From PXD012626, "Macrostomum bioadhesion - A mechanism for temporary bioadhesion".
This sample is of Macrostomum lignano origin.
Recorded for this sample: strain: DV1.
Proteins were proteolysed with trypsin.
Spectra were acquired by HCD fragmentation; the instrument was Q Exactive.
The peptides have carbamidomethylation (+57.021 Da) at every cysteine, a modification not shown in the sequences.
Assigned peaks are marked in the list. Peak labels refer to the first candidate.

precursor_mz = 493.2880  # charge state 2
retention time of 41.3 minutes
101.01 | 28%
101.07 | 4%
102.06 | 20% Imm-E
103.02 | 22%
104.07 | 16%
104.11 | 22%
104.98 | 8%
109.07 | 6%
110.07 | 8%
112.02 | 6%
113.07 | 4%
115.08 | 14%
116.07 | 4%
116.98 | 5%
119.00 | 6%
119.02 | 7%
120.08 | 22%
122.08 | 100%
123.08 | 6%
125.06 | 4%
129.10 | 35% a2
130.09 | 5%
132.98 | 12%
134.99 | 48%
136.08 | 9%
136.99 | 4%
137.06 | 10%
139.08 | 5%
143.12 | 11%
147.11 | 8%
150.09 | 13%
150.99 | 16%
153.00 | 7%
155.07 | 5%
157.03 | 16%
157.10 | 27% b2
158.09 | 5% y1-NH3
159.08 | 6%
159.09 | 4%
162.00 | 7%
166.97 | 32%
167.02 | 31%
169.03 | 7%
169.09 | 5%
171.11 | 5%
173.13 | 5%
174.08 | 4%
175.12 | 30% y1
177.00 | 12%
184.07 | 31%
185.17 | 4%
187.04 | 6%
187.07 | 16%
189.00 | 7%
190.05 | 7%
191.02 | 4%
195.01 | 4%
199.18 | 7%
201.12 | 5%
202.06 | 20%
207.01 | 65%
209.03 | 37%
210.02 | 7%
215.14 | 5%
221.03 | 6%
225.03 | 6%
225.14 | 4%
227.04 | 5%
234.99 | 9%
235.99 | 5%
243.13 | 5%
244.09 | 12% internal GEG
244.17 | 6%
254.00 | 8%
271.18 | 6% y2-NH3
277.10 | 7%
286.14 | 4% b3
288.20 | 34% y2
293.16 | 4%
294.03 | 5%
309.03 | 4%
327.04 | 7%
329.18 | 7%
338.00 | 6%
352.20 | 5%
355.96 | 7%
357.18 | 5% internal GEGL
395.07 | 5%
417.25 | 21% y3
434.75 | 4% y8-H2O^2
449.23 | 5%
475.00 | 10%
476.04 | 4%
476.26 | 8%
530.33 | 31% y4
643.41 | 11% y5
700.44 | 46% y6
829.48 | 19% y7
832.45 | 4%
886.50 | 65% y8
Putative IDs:
#1 VGEGLIELR: confident
Elemental formula: C43H76N12O14; Monoisotopic mass: 984.5604 Da; Mass error: +1.1 ppm; Intensity explained: 28%; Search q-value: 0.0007